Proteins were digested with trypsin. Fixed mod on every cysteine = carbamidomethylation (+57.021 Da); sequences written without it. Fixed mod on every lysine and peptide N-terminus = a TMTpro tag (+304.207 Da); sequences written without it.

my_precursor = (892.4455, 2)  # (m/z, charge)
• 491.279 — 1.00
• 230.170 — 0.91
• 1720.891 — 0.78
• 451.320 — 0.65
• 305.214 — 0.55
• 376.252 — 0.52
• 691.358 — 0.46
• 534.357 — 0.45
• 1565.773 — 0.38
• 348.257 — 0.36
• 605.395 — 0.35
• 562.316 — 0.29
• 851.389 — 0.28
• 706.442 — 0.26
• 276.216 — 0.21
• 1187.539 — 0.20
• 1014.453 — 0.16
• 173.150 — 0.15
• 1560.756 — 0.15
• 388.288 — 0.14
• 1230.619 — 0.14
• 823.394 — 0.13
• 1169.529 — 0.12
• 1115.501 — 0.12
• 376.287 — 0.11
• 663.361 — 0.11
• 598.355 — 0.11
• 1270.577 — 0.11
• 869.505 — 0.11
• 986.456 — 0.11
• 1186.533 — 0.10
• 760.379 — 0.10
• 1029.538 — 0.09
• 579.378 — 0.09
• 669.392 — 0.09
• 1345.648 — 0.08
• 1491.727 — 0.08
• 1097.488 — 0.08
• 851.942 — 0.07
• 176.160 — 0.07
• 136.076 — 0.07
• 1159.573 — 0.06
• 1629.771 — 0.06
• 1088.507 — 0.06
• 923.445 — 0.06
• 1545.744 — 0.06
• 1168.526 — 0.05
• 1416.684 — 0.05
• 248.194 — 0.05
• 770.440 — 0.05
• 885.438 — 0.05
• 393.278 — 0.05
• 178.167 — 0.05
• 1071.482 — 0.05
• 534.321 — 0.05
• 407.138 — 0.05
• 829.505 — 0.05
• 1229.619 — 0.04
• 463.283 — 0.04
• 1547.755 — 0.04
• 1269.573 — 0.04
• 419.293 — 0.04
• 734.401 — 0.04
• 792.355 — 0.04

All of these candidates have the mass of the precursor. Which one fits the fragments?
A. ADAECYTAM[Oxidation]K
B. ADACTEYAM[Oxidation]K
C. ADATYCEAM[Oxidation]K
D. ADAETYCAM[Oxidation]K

Which one? A, ADAECYTAM[Oxidation]K.

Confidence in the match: very high
Peak annotations: y1 (451.320), y2 (598.355), y3 (669.392), y4 (770.440), b1 (376.252), b2 (491.279), b3 (562.316), b4 (691.358), b5 (851.389), b6 (1014.453), b7 (1115.501), b8 (1186.533), y2-CH4SO (534.357), y3-CH4SO (605.395), y4-CH4SO (706.442), y5-CH4SO (869.505), y6-CH4SO (1029.538), y8-CH4SO (1229.619), b7-H2O (1097.488), b8-H2O (1168.526), b9-CH4SO (1269.573), a1 (348.257), a2 (463.283), a3 (534.321), a4 (663.361), a5 (823.394), a6 (986.456), immonium Y (136.076), tag ion (305.214)